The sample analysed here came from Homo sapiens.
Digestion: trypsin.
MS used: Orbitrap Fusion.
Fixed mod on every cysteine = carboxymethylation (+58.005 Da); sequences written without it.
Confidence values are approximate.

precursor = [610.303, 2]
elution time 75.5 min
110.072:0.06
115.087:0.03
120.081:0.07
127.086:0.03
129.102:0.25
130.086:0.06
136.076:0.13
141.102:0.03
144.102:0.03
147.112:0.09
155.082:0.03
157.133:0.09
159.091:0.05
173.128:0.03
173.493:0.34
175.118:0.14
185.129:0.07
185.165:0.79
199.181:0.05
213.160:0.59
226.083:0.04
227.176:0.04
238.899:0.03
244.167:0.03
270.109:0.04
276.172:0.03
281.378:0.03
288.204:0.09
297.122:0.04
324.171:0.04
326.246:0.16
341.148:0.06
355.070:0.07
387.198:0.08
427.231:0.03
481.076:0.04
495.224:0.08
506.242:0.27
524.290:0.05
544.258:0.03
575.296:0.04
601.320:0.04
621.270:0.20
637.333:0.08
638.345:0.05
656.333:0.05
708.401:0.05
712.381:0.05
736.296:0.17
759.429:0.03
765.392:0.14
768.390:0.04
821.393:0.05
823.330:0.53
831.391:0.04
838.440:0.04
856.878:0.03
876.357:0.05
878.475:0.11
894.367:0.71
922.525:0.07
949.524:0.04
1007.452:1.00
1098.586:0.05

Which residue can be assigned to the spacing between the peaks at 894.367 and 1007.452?
Gap of 113.085 observed, consistent with residue mass 113.084 for leucine or isoleucine (L/I).

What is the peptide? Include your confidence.
VILASDDGCIR (0.99)

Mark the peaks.
- 1007.452: y9
- 185.165: a2
- 894.367: y8
- 213.160: b2
- 823.330: y7
- 506.242: y4
- 621.270: y5
- 736.296: y6
- 326.246: b3
- 175.118: y1
- 157.133: int(LA-28)
- 288.204: y2
- 495.224: y9-18^2
- 185.129: int(LA)
- 199.181: int(IL-28)
- 876.357: y8-18
- 227.176: int(IL)

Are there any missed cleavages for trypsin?
No site was missed.